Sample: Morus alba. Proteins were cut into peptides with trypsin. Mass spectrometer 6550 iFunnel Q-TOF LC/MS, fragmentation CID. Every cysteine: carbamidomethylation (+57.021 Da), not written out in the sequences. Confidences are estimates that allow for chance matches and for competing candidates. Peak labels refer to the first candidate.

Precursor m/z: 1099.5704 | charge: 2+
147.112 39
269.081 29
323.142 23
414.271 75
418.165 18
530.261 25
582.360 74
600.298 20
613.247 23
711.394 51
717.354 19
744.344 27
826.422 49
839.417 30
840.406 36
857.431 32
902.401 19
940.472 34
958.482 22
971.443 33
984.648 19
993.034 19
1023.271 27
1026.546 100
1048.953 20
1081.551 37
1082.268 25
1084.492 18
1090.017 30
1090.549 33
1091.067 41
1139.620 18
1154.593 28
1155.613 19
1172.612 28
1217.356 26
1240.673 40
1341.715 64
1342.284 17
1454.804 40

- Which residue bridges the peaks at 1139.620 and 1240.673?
  The step is 101.053; threonine (T) has residue mass 101.048 and matches it.

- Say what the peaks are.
    147.11 y1
  414.27 y4
  582.36 y6
  613.25 b6-H2O
  711.39 y7
  744.34 b7
  826.42 y8
  839.42 b8-H2O
  840.41 b8-NH3
  857.43 b8
  940.47 b9-H2O
  958.48 b9
  1026.55 y10
  1090.55 precursor-H2O++
  1091.07 precursor-NH3++
  1139.62 y11
  1154.59 b11-H2O
  1172.61 b11
  1240.67 y12
  1341.72 y13
  1454.80 y14

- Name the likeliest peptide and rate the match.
  VDTNSNLLTTITVDEPAPGLK (fairly confident, 90%)

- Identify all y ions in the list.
  y1, y4, y6, y7, y8, y10, y11, y12, y13 and y14.

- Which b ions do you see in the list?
  b7, b8, b9 and b11.